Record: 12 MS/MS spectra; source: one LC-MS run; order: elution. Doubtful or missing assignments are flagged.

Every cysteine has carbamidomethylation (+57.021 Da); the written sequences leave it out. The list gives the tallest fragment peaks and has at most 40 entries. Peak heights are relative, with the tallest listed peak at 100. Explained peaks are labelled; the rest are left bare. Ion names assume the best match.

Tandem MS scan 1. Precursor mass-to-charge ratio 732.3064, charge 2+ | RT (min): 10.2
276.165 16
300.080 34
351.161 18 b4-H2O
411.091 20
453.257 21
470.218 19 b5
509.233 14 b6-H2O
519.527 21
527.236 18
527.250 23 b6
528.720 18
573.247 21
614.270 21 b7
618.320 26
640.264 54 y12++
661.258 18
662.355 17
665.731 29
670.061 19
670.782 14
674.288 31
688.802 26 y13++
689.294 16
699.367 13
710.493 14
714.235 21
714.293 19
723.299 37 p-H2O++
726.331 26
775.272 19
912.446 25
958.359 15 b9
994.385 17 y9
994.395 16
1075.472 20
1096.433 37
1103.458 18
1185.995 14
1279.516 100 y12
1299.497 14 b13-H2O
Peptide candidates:
#1 SPPSTGSTY[+79.9663]GSSQK (confidence 0.80)

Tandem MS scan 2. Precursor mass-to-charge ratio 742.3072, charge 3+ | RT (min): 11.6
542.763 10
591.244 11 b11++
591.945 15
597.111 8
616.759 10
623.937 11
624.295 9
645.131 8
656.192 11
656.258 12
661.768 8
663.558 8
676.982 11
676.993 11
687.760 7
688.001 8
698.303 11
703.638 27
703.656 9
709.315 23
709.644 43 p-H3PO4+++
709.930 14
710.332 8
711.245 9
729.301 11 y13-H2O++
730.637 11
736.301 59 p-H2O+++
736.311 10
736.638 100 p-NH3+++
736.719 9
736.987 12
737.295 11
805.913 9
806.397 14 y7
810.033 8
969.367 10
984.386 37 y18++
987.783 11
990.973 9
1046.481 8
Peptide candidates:
#1 EKPNS[+79.9663]GGTKSDS[+79.9663]ASDSQEIK (confidence 0.15)
#2 EKPNSGGTKS[+79.9663]DS[+79.9663]ASDSQEIK (confidence 0.10)
#3 EKPNSGGT[+79.9663]KSDS[+79.9663]ASDSQEIK (confidence 0.10)
Same sequence; the site is what is uncertain.

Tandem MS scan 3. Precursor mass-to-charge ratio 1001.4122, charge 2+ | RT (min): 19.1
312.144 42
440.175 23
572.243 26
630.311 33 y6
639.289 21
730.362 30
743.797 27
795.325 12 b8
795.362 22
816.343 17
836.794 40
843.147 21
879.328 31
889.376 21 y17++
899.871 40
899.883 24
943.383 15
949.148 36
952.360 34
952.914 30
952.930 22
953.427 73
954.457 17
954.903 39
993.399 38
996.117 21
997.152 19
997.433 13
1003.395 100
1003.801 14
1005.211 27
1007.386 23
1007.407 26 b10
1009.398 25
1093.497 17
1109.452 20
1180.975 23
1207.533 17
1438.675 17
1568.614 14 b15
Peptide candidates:
#1 SHSPSSPDPDTPS[+79.9663]PVGDSR (confidence 0.45)
#2 SHSPSSPDPDT[+79.9663]PSPVGDSR (confidence 0.40)
Same sequence; the site is what is uncertain.
Source protein: Stromal interaction molecule 1 (STIM1, Q13586) | Protein positions: 616-634

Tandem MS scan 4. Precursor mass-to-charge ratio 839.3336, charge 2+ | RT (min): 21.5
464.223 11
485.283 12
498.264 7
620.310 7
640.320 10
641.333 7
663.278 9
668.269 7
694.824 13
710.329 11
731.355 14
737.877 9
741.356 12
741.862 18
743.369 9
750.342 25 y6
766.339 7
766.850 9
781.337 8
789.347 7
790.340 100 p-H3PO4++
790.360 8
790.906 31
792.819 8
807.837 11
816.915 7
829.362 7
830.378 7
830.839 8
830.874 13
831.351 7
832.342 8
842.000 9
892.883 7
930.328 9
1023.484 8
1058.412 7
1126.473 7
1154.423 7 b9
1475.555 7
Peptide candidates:
#1 SLECRS[+79.9663]DPES[+79.9663]PIK (confidence 0.30)
#2 S[+79.9663]LECRSDPES[+79.9663]PIK (confidence 0.25)
Same sequence; the site is what is uncertain.

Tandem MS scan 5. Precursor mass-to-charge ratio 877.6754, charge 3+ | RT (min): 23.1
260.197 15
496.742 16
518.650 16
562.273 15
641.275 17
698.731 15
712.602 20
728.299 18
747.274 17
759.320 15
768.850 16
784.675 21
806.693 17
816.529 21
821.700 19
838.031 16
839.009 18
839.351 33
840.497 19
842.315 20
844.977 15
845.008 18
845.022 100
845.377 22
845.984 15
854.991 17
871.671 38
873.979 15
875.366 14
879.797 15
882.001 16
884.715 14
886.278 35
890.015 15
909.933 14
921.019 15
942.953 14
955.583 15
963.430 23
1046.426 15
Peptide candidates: unassigned

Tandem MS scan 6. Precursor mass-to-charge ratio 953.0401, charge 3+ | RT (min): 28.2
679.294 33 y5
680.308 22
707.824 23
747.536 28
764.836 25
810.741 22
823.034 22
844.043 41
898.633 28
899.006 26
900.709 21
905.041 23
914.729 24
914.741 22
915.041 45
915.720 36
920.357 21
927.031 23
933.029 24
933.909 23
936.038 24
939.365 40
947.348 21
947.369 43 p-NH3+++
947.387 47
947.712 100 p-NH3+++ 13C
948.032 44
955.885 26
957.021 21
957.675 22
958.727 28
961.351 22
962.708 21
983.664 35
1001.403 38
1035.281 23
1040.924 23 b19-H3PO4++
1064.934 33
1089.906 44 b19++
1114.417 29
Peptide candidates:
#1 DTSENADGQSDENKDDYT[+79.9663]IPDEYR (confidence 0.25)
#2 DTSENADGQSDENKDDY[+79.9663]TIPDEYR (confidence 0.15)
#3 DTSENADGQS[+79.9663]DENKDDYTIPDEYR (confidence 0.10)
#4 DTS[+79.9663]ENADGQSDENKDDYTIPDEYR (confidence 0.05)
Same sequence; the site is what is uncertain.

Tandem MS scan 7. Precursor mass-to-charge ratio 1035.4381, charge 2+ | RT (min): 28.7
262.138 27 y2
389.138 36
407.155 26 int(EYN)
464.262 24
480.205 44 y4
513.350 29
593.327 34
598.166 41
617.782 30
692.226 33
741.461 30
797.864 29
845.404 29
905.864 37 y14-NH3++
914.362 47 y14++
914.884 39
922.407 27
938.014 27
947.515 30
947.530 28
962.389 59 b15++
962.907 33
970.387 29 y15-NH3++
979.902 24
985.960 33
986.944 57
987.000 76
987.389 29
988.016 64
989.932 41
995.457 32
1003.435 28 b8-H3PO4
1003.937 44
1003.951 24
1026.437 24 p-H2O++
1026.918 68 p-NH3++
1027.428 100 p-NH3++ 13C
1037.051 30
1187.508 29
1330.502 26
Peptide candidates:
#1 LEYNYNS[+79.9663]HNVYIM[+15.9949]ADK (confidence 0.65)
#2 LEYNY[+79.9663]NSHNVYIM[+15.9949]ADK (confidence 0.10)
#3 LEYNYNSHNVY[+79.9663]IM[+15.9949]ADK (confidence 0.10)
Same sequence; the site is what is uncertain.
Source protein: Green fluorescent protein (GFP, P42212) | Protein positions: 141-156

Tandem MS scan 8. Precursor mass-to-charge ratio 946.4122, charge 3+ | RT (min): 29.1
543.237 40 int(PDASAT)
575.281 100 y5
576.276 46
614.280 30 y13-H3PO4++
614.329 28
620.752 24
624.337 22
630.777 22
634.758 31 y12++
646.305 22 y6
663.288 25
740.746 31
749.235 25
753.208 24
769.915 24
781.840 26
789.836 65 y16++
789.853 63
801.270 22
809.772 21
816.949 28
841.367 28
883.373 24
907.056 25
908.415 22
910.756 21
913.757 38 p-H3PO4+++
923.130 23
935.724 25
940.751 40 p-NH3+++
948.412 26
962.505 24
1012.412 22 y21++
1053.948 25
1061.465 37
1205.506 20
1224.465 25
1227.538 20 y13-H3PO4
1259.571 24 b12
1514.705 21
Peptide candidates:
#1 SIVECQPDASATPGVGTADS[+79.9663]PAAPTDSR (confidence 0.55)

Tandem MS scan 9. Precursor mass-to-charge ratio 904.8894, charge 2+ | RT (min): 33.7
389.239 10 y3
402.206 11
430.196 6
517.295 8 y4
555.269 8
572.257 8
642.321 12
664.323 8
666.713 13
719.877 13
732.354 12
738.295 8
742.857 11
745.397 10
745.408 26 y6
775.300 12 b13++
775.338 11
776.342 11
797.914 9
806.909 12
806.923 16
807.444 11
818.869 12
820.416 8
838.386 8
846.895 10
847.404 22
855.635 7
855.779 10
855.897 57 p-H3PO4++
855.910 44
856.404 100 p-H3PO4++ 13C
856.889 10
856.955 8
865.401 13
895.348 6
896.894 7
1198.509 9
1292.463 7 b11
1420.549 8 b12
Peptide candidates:
#1 S[+79.9663]ASQSS[+79.9663]LDKLDQELK (confidence 0.20)
#2 S[+79.9663]AS[+79.9663]QSSLDKLDQELK (confidence 0.20)
#3 S[+79.9663]ASQS[+79.9663]SLDKLDQELK (confidence 0.15)
#4 SASQS[+79.9663]S[+79.9663]LDKLDQELK (confidence 0.15)
Same sequence; the site is what is uncertain.

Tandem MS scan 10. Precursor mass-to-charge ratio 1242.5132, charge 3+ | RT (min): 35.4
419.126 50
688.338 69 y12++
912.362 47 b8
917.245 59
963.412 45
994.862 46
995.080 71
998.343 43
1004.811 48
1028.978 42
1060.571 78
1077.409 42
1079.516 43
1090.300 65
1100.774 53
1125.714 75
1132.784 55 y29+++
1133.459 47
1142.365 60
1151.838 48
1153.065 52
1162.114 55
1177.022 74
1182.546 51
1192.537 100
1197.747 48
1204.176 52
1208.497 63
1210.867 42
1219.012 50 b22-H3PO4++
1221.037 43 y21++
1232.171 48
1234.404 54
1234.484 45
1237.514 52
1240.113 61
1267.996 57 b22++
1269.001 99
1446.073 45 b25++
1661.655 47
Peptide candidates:
#1 ESIAESKS[+79.9663]PEM[+15.9949]SMQEDCISDIAPMQTDEQTNK (confidence 0.15)
#2 ESIAESKS[+79.9663]PEMSM[+15.9949]QEDCISDIAPMQTDEQTNK (confidence 0.15)
#3 ESIAES[+79.9663]KSPEM[+15.9949]SMQEDCISDIAPMQTDEQTNK (confidence 0.05)
#4 ESIAESKS[+79.9663]PEMSMQEDCISDIAPM[+15.9949]QTDEQTNK (confidence 0.05)
Same sequence; the site is what is uncertain.

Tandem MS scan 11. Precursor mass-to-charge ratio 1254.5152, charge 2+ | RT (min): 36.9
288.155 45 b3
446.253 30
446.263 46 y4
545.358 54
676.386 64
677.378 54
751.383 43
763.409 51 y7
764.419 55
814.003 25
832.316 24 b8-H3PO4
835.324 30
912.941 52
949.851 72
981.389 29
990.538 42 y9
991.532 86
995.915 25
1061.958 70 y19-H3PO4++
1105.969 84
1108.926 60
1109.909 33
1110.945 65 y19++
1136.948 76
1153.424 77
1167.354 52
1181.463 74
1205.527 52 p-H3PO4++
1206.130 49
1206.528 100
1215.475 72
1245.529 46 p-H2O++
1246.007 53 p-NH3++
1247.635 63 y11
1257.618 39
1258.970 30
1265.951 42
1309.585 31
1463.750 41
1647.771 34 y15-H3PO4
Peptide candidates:
#1 SSLSNCNS[+79.9663]DSEQENISMVEGLK (confidence 0.50)
#2 SSLSNCNSDS[+79.9663]EQENISMVEGLK (confidence 0.35)
Same sequence; the site is what is uncertain.
Source protein: SHC SH2 domain-binding protein 1 (SHCBP1, Q8NEM2) | Protein positions: 266-287

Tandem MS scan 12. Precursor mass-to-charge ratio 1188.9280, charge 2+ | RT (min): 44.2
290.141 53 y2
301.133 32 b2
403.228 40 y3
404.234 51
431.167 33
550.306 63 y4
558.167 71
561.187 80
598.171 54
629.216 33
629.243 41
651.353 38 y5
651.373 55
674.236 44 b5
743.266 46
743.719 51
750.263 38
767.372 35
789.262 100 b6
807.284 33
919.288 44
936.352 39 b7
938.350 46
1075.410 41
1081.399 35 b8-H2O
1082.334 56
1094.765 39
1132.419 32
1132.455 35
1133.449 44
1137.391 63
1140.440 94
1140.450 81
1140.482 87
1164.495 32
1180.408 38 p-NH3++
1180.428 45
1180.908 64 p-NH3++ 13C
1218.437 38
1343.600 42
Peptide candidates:
#1 NWEDEDFYDS[+79.9663]DDDTFLDR (confidence 0.65)
#2 NWEDEDFY[+79.9663]DSDDDTFLDR (confidence 0.25)
Same sequence; the site is what is uncertain.
Source protein: Kanadaptin (SLC4A1AP, Q9BWU0) | Protein positions: 403-420

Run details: The sample under study is from Homo sapiens. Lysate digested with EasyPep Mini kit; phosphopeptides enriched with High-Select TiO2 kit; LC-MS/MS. Experimental condition: strain: HEK293T; material: cell lysate; extract: TiO2 phosphopeptide enrichment. Cleaved with trypsin.